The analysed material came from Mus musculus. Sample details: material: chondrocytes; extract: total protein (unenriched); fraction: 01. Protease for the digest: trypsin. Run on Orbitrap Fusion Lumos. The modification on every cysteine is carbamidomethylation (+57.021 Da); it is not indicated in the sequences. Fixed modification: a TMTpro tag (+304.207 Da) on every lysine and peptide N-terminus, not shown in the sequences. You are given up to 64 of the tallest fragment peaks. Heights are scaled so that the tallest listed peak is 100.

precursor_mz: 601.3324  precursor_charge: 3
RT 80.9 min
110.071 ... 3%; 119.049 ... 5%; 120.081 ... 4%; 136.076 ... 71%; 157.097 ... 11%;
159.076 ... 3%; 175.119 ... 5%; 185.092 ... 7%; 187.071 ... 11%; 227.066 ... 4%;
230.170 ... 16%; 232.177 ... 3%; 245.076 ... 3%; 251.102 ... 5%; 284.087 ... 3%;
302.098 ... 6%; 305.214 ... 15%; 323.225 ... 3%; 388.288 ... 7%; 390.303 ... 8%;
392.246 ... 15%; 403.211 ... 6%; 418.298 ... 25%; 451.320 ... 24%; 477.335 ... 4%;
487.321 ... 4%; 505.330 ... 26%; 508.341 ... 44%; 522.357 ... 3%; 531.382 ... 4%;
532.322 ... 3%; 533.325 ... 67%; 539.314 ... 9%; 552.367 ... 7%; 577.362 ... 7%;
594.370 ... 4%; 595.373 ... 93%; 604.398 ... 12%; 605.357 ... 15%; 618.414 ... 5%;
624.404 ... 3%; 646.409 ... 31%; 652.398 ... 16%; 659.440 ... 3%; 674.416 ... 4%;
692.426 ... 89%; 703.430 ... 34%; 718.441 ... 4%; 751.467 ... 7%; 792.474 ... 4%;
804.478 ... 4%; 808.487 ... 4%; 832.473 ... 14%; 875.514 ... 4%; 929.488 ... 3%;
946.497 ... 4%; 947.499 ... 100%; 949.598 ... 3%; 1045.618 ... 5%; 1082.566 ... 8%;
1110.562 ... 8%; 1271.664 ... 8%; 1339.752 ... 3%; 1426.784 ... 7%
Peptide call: LDLGEDYPSGK 99%
Modified residues: only the fixed ones
Calculated monoisotopic mass: 1800.9755 Da
Error: -0.1 ppm
Intensity explained: 78%
Bond coverage: 10 of 10
From protein: ATP-dependent RNA helicase DHX15 (Dhx15, O35286)
Species: Mus musculus
Peak identities: Y immonium at 136.076; int. PS-CO at 157.097; int. GE-CO at 159.076; int. PS at 185.092; int. GE at 187.071; int. ED-H2O at 227.066; int. ED at 245.076; int. GED-H2O at 284.087; int. GED at 302.098; whole tag at 305.214; a1 at 390.303; b1 at 418.298; y1 at 451.320; a2 at 505.330; y2 at 508.341; b2 at 533.325; y3-H2O at 577.362; y3 at 595.373; a3 at 618.414; b3 at 646.409; y4-H2O at 674.416; y4 at 692.426; b4 at 703.430; a5 at 804.478; b5 at 832.473; b6-H2O at 929.488; b6 at 947.499; a7 at 1082.566; b7 at 1110.562